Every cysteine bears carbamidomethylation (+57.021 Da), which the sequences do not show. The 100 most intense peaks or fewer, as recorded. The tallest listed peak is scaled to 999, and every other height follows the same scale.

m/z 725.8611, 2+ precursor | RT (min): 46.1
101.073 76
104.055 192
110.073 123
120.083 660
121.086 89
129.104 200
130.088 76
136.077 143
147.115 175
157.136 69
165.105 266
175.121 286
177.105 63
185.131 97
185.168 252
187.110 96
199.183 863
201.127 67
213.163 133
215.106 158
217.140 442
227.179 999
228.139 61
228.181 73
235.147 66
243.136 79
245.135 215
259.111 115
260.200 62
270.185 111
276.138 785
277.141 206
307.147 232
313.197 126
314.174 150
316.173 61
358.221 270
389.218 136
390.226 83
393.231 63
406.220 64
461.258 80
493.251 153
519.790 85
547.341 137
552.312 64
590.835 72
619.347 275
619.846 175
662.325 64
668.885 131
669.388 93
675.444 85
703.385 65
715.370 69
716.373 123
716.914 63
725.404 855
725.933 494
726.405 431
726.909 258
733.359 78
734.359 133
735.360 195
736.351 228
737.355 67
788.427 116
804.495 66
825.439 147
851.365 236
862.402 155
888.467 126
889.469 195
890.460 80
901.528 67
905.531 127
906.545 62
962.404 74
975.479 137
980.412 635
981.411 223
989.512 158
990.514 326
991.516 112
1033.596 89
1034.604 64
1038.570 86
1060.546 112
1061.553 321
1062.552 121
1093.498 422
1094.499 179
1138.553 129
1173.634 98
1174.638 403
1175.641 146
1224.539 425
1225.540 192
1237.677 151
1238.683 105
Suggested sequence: LLMIEDNESVCK
How sure: 0.99
Not ruled out: -
PTMs: only the fixed ones
Chemical formula: C60H103N15O22S2
Theoretical neutral mass: 1449.6844 Da
Matched intensity: 30%
Observed mass: 1449.708 Da
Fragment assignments: Imm-M = 104.055, y1-H2O = 129.104, y1-NH3 = 130.088, y1 = 147.115, a2 = 199.183, b2 = 227.179, b2 13C = 228.181, y2 = 307.147, b3 = 358.221, y3 = 406.220, y4 = 493.251, y7 = 851.365, y8-H2O = 962.404, y8 = 980.412, y8 13C = 981.411, y9 = 1093.498, y9 13C = 1094.499, y10 = 1224.539, y10 13C = 1225.540
Further peaks fit a co-eluting peptide: DVVYIEAEESAAR, 2+, precursor 726.37. Ions: y1 = 175.121, b2 = 215.106, b3 = 314.174, y7 = 733.359, y8 = 862.402, y10 = 1138.553

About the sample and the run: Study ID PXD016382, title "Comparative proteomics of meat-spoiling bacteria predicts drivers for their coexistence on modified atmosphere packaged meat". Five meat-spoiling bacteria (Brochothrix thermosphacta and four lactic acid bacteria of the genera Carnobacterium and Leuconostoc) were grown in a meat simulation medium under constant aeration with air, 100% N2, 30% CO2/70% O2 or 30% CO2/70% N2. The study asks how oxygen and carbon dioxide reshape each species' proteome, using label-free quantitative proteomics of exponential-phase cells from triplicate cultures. Sample details: material: bacterial cells; medium: meat simulation medium; time: exponential growth phase. Cleaved with trypsin. Spectra were recorded on Q Exactive HF-X using HCD fragmentation.